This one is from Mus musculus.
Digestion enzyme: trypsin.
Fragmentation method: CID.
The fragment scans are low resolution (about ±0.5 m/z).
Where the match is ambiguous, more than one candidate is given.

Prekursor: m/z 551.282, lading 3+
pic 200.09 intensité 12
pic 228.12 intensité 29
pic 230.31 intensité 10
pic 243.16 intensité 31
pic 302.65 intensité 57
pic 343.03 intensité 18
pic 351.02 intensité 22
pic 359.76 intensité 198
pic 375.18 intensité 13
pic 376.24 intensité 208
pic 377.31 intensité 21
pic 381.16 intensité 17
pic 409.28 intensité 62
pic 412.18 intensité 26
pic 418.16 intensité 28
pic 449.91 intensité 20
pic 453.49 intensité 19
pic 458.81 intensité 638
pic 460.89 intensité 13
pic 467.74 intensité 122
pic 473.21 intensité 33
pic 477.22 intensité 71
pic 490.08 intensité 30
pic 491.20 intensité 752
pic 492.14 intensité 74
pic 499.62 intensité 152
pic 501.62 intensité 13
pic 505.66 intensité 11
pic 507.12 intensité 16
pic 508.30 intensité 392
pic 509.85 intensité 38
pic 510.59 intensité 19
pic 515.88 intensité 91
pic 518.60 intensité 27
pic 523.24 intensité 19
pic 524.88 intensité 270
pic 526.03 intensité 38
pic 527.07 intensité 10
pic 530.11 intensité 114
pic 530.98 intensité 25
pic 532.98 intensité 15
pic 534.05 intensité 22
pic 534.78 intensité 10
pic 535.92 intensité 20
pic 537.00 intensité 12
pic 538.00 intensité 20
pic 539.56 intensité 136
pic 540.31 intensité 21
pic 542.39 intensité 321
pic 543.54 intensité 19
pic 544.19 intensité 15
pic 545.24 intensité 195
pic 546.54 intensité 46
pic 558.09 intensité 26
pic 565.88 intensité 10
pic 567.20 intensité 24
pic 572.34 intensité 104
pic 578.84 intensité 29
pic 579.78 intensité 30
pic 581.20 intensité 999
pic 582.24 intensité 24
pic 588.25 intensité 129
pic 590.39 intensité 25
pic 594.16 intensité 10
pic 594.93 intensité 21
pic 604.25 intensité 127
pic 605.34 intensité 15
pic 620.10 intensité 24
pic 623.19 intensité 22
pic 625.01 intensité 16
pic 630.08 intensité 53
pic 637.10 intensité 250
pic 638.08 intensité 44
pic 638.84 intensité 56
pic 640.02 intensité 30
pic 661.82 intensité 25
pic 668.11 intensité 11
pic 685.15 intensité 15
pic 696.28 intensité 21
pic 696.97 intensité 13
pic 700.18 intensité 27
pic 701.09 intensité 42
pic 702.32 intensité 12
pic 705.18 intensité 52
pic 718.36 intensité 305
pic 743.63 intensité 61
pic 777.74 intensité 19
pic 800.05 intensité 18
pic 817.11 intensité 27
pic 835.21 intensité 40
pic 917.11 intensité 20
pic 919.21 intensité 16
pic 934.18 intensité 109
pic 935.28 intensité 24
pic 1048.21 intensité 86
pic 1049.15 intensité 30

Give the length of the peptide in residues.
Peptide length = 12 residues.

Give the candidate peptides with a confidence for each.
  NQSFC[+57.0215]PTVNLDK[+229.1629] 99%

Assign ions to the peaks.
b2	243.16
y4++	359.76
y1	376.24
y1 isotope	377.31
b7++	418.16
b8-H2O++	458.81
b8++	467.74
y2-H2O	473.21
b4	477.22
y2	491.20
y2 isotope	492.14
y7-H2O++ or y7-NH3++	499.62
y7++	508.30
b9-H2O++	515.88
b9++	524.88
precursor-H2O+++	545.24
b10-H2O++	572.34
b10++	581.20
y8++	588.25
y3	604.25
y3 isotope	605.34
b5-NH3	620.10
b5	637.10
b5 isotope	638.08
b11++	638.84
y9++	661.82
y4	718.36
b7	835.21
b8	934.18
b8 isotope	935.28
b9	1048.21
b9 isotope	1049.15

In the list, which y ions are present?
y1, y2, y3, y4, y7, y8 and y9.

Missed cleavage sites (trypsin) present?
No site was missed.

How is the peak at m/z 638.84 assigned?
m/z 638.84 is due to b11++, that is, the first 11 residues (NQSFCPTVNLD), charge 2+.